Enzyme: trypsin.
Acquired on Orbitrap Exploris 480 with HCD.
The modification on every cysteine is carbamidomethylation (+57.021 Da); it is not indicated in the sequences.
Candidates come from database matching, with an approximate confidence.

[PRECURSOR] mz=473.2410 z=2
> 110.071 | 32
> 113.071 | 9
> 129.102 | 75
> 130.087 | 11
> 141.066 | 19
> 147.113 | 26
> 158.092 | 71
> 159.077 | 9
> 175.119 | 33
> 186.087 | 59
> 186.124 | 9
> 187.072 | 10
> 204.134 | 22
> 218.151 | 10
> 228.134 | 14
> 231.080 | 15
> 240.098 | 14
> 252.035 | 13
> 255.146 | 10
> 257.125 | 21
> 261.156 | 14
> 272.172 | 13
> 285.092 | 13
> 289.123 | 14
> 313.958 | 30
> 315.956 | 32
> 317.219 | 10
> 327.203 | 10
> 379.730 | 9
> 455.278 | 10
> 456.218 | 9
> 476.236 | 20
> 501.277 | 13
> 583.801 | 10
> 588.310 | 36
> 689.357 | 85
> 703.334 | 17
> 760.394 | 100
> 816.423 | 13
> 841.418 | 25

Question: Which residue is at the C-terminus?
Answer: Arginine, symbol R.

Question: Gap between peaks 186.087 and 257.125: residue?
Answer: Observed difference: 71.038. Matching residue: alanine (A). Residue mass: 71.037.

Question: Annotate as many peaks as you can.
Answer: 175.119 [y(1)], 272.172 [y(2)], 501.277 [y(4)], 588.310 [y(5)], 689.357 [y(6)], 760.394 [y(7)], 186.087 [b(2)], 257.125 [b(3)], 255.146 [y(2)-NH3], 240.098 [b(3)-NH3], 158.092 [a(2)]

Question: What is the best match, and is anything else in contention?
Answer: NAATSQTPR (almost certain)

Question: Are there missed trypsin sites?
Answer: No missed cleavages.

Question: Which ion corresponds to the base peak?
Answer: m/z 760.394 represents y(7), namely the last 7 residues (ATSQTPR), charge 1+.

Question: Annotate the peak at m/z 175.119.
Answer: The signal at m/z 175.119 corresponds to y(1), namely the last residue (R), charge 1+.

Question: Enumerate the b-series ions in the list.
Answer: b2 and b3.